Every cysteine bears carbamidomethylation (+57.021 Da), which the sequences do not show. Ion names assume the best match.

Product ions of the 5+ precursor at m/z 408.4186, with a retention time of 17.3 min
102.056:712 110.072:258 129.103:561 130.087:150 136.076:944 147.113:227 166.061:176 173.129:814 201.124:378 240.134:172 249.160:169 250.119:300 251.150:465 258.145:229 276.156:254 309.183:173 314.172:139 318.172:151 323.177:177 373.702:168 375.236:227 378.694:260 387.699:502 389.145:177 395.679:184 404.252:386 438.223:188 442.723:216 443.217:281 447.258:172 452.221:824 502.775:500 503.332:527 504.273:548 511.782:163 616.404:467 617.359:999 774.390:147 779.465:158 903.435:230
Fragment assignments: 102.056 [Imm-E], 110.072 [Imm-H], 129.103 [y(1)-H2O], 130.087 [y(1)-NH3], 136.076 [Imm-Y], 147.113 [y(1)], 251.150 [b(2)], 258.145 [y(2)-H2O], 276.156 [y(2)], 314.172 [b(6)-H2O^2], 323.177 [b(6)^2], 378.694 [b(7)-H2O^2], 387.699 [b(7)^2], 404.252 [y(3)], 443.217 [b(8)-H2O^2], 447.258 [y(7)^2], 452.221 [b(8)^2], 502.775 [y(8)-H2O^2], 511.782 [y(8)^2], 616.404 [y(5)], 774.390 [b(7)], 779.465 [y(6)], 903.435 [b(8)]
Proposed peptide: IHLHGSEEIENYIVKEK, firm, 99%
Modified residues: none
Elemental formula: C91H144N24O29
Explained intensity: 60%
Cleavages seen: 11 of 16
Species: Plasmodium falciparum
Order not fixed by the main ion series: I1-H2, L3-S6, I13-V14

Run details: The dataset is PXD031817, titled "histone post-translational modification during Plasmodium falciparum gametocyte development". Organism(s): Plasmodium falciparum 3D7. Sample conditions: strain: 3D7; material: gametocytes; extract: acid-extracted histones, in-gel digest. The proteins were cleaved with trypsin. Acquired on Q Exactive Plus.